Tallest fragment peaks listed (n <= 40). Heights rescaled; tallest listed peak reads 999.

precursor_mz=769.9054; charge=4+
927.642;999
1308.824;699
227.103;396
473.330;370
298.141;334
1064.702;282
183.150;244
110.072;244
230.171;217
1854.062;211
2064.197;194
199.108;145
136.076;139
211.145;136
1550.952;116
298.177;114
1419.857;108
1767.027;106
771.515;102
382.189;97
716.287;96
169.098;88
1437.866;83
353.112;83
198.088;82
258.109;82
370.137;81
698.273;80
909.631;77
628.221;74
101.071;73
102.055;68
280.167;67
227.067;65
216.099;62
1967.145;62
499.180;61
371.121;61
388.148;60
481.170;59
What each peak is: a1 101.071, E immonium 102.055, H immonium 110.072, internal-AP 169.098, internal-PL-CO 183.150, internal-PE-CO 199.108, internal-PL 211.145, a2 216.099, b2-NH3 227.067, internal-PE 227.103, whole tag 230.171, internal-QE 258.109, internal-PLS-H2O 280.167, internal-EAP 298.141, internal-PLS 298.177, b4-H2O 370.137, b4-NH3 371.121, internal-PFH 382.189, b4 388.148, y2 473.330, b5-NH3 499.180, b6-NH3 628.221, b7-H2O 698.273, b7 716.287, y4-H2O 909.631, y4 927.642, y5 1064.702, y7 1308.824, y8-H2O 1419.857, y8 1437.866, y9 1550.952, y11 1767.027, y12 1854.062, y13 1967.145, y14 2064.197
Candidates: {"QDGSQEAPEAPLSSELEPFHPK[TMT6plex]PK[TMT6plex]": "high"}
Modifications: a TMT 6/10/11-plex tag on K22 and a TMT 6/10/11-plex tag on K24
Formula: C131[13C]8H216N32[15N]2O44
Cleavages seen: 12 of 23
Source protein: Mediator of DNA damage checkpoint protein 1 (MDC1, Q14676)
Protein's organism: Homo sapiens
Neutral mass: 3075.592 Da
Order taken from the database: Q1-S4, Q5-A7, P8-A10, S14-E15, P18-F19, P21-K22, P23-K24

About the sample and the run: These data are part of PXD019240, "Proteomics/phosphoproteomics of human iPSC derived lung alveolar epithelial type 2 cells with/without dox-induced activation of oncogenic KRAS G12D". The sample was prepared from Homo sapiens. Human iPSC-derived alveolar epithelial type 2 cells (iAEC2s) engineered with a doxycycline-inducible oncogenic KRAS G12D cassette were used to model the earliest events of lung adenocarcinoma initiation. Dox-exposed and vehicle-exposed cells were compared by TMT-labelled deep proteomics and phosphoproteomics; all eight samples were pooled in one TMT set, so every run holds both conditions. The sample: strain: iPSC line with NKX2-1 GFP and SFTPC tdTomato reporters; material: iPSC-derived alveolar epithelial type 2 cells; genotype: doxycycline-inducible KRAS G12D in AAVS1; extract: whole proteome; tmt mix: doxycycline vs vehicle. The digest was prepared with trypsin. Recorded on Q Exactive HF-X. Charge deconvolution was applied to those fragments whose charge was readable.